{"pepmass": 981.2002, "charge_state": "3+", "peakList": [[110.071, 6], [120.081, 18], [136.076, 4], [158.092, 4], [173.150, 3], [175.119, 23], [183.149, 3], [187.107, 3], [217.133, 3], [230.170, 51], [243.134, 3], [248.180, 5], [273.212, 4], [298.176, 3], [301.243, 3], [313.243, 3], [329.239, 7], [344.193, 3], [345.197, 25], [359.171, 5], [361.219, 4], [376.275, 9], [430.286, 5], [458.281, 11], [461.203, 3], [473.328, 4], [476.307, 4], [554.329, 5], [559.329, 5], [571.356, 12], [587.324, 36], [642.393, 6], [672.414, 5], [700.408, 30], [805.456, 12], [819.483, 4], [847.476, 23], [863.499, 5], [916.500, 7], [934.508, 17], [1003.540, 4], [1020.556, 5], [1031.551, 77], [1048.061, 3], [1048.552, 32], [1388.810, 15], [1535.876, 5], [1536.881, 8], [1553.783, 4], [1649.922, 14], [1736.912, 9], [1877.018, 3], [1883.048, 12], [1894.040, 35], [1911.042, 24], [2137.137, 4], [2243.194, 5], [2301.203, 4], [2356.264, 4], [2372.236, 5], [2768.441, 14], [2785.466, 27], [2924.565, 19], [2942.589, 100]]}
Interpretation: (tmt)-DLELFSNPFNFK(tmt)PEYAPISVR
Assignment confidence: firm, 99%
Other candidates: none in contention
Elemental formula: C133[13C]8H211N29[15N]2O37
Mass error: -0.1 ppm
Backbone bonds with an ion: 16 of 20
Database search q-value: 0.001
Measured neutral mass: 2940.579 Da
Peak identities: 1031.551 y9 | 230.170 cleaved tag | 587.324 b3 | 1894.040 y14 | 1048.552 b7 | 700.408 b4 | 345.197 b1 | 1911.042 b12 | 847.476 b5 | 175.119 y1 | 120.081 imm(F) | 934.508 b6 | 1388.810 y10 | 1649.922 y12 | 571.356 y5 | 805.456 y7 | 1883.048 a12 | 458.281 b2 | 1536.881 y11 13C | 916.500 b6-18 | 642.393 y6 | 430.286 a2 | 559.329 a3 | 863.499 internal-PFNFK(tmt) | 1020.556 a7 | 359.171 internal-NPF | 672.414 a4 | 1535.876 y11 | 554.329 y5-17 | 361.219 y3 | 819.483 a5 | 2137.137 b14 | 158.092 y1-17 | 136.076 imm(Y) | 1553.783 b11 | 344.193 y3-17 | 461.203 internal-PEYA | 298.176 internal-PIS | 243.134 internal-LE | 1048.061 y16^2 | 187.107 internal-SV | 1877.018 y14-17

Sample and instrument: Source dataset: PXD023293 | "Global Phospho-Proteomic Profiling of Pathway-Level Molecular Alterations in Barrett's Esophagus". Biological source: Homo sapiens. Experimental condition: material: esophageal biopsy; multiplexed: Barrett's esophagus, paired adjacent normal and non-Barrett's control biopsies. Proteins were digested with trypsin. The peptides were measured on Q Exactive HF-X. Fragments with a clear isotope pattern were recalculated as singly charged ions.